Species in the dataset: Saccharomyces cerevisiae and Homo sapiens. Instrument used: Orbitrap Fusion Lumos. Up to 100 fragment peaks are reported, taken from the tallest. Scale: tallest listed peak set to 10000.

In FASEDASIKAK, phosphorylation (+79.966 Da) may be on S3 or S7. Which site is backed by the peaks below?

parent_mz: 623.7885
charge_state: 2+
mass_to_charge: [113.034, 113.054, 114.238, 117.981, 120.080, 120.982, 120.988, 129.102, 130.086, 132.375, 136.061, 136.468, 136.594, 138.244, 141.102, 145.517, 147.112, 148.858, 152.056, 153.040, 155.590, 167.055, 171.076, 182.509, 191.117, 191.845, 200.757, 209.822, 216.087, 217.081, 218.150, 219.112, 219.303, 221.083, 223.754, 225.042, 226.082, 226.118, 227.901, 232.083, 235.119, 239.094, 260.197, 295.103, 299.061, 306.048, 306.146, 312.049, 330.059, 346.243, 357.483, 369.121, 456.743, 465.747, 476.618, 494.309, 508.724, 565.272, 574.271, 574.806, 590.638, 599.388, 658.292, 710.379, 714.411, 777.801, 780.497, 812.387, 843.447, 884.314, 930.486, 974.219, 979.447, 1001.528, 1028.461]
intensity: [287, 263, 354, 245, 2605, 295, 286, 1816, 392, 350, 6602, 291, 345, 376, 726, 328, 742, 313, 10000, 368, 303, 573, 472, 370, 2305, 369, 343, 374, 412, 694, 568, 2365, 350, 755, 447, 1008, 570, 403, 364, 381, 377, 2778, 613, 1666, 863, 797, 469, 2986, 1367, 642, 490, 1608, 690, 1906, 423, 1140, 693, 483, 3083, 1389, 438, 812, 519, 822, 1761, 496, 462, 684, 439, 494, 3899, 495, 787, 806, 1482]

S7 accounts for b3 at 306.146 and y7 at 812.387, which S3 cannot do. The site is S7, and the peptide is written FASEDAS(+79.97)IKAK.

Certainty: 99%
Labelled peaks: y9-H3PO4 = 930.486, imm. F = 120.080, b2 = 219.112, a2 = 191.117, y9-H3PO4^2 = 465.747, y1-H2O = 129.102, y7-H3PO4 = 714.411, y9 = 1028.461, prec-H3PO4^2 = 574.806, y6-H3PO4 = 599.388, y10-H3PO4 = 1001.528, y1 = 147.112, y7 = 812.387, y3 = 346.243, y2 = 218.150, b3 = 306.146, y8-H3PO4 = 843.447, y1-NH3 = 130.086